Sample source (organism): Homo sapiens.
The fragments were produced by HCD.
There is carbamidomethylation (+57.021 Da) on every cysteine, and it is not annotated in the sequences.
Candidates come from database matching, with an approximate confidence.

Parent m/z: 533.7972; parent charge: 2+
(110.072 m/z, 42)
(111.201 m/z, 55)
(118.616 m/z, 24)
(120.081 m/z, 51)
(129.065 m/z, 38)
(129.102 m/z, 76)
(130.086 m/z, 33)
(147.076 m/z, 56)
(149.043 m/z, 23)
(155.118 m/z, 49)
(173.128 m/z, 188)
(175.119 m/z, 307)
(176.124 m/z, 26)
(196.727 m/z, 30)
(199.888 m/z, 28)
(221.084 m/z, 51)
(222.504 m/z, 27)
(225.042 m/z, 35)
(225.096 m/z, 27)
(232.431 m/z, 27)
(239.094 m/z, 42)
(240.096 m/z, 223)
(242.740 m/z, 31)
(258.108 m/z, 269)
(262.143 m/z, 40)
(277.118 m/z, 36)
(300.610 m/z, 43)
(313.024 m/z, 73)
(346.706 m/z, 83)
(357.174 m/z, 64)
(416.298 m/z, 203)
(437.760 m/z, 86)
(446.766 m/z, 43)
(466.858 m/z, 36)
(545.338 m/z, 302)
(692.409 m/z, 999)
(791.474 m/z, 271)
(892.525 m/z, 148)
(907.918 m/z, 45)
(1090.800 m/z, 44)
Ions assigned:
120.081: imm F
147.076: a2
175.119: y1
176.124: y1 isotope
258.108: b3-H2O
277.118: internal FE
346.706: y5++
357.174: b4-H2O
416.298: y3
437.760: y7-H2O++
446.766: y7++
545.338: y4
692.409: y5
791.474: y6
892.525: y7
ID: SSTVFELKR
How sure: firm
Modified residues: none; Calculated mass: 1065.5819 Da; Intensity explained: 69%; Cleavages seen: 6 of 8; Source protein: Elongin-B (ELOB, Q15370); Residues: 21-29; Residues the ladder does not order: L7-K8